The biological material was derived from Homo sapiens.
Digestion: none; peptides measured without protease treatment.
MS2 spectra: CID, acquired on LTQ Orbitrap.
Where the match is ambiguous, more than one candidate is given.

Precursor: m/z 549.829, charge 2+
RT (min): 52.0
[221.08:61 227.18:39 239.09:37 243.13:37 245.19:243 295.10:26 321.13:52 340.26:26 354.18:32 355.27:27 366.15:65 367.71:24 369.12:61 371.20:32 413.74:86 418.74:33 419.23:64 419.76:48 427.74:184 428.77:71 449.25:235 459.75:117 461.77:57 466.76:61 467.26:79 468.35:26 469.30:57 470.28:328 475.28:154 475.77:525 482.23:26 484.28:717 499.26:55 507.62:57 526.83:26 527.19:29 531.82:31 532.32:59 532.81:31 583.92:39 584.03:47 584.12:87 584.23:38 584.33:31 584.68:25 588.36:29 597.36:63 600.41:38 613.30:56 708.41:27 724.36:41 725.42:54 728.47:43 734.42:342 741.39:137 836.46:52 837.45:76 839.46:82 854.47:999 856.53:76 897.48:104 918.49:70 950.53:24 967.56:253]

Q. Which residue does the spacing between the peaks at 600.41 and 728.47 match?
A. That is a gap of 128.06, so it matches glutamine (Q) (residue mass 128.06).

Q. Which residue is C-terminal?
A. Leucine or isoleucine, i.e. L/I.

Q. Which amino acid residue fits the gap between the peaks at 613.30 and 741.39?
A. The spacing of 128.09 matches lysine (K), whose residue mass is 128.09.

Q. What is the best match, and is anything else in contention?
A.
#1 LEQQNKILL: 99%

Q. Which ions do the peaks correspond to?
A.
227.18  y2-H2O
243.13  b2
245.19  y2
340.26  y3-H2O
355.27  int. KIL
371.20  b6++
418.74  b7-H2O++
419.23  b7-NH3++
427.74  b7++
428.77  y7++
468.35  y4-H2O
475.28  b8-H2O++
475.77  b8-NH3++
484.28  b8++
600.41  y5
613.30  b5
724.36  b6-NH3
728.47  y6
741.39  b6
836.46  b7-H2O
837.45  b7-NH3
854.47  b7
856.53  y7
950.53  b8-NH3
967.56  b8

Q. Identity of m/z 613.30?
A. m/z 613.30 is identified as b5, representing the first 5 residues (LEQQN), charge 1+.

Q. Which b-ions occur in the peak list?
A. b2, b5, b6, b7 and b8.

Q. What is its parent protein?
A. Vimentin (VIM, P08670), residues 124 to 132.